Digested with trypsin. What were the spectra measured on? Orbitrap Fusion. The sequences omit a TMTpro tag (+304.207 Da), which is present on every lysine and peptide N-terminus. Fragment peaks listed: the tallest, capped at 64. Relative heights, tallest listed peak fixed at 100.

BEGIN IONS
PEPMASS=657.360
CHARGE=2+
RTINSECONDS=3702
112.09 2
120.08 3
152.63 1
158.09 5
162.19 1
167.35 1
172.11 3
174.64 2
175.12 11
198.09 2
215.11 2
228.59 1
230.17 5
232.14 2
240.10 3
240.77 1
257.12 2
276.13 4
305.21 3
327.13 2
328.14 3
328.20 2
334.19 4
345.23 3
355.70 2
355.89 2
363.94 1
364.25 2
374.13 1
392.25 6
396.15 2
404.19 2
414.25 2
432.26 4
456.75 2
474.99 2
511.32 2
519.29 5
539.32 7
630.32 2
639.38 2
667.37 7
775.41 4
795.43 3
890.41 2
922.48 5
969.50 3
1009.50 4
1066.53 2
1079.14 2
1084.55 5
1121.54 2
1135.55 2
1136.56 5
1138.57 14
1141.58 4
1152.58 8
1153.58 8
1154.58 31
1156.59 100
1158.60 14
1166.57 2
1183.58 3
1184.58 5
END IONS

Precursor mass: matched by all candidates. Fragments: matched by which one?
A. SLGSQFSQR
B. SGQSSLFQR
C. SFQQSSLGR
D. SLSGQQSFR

C, peptide SFQQSSLGR. Matches (b and y ions) = 3 for A, 3 for B, 12 for C and 3 for D.

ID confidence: confident
Peak identities:
mz,ion
175.12,y_1
232.14,y_2
345.23,y_3
432.26,y_4
519.29,y_5
775.41,y_7
922.48,y_8
392.25,b_1
539.32,b_2
667.37,b_3
795.43,b_4
969.50,b_6
158.09,y_1-NH3
215.11,y_2-NH3
328.20,y_3-NH3
414.25,y_4-H2O
630.32,y_6-NH3
364.25,a_1
511.32,a_2
639.38,a_3
404.19,internal FQQ
112.09,imm(R-NH3)
120.08,imm(F)
305.21,tag ion